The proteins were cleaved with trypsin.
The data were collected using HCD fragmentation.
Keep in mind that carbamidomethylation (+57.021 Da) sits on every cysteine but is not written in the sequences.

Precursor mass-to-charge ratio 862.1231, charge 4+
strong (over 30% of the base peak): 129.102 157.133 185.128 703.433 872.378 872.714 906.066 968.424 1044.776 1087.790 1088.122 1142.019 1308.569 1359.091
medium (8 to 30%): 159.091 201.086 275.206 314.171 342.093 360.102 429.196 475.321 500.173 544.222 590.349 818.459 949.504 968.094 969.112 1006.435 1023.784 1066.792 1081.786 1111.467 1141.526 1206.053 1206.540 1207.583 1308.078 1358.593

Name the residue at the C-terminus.
Lysine (K)

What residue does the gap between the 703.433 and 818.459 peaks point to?
Gap 115.026: aspartate (D), residue mass 115.027.

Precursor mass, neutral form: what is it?
First m/z − 1.00728, then × 4: 3444.463 Da.

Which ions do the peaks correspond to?
- y1-H2O+, 129.102
- a2+, 157.133
- Imm-W, 159.091
- b2+, 185.128
- AE internal, 201.086
- y2+, 275.206
- b3+, 314.171
- EDD-H2O internal, 342.093
- EDD internal, 360.102
- b4+, 429.196
- y4+, 475.321
- b5+, 544.222
- y5+, 590.349
- y6+, 703.433
- y7+, 818.459
- y22+++, 872.378
- y22+++ isotope, 872.714
- y23+++, 906.066
- y8+, 949.504
- y24+++, 968.094
- y24+++ isotope, 968.424
- y25+++, 1006.435
- y26+++, 1044.776
- y27+++, 1087.790
- y27+++ isotope, 1088.122
- y28+++, 1111.467
- y19++, 1141.526
- y19++ isotope, 1142.019
- y20++, 1206.053
- y10+, 1207.583
- y22++, 1308.078
- y22++ isotope, 1308.569
- y23++, 1358.593
- y23++ isotope, 1359.091

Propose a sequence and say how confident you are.
LAEDDWTGM[Oxidation]ESEEENKKDDEEMDIDTVKK
Probability: 0.99

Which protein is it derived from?
Snurportin-1 (SNUPN, O95149), residues 65 to 93.

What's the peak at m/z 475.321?
m/z 475.321, ion y4+, the last 4 residues (TVKK), charge 1+.

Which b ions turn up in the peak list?
b2, b3, b4 and b5.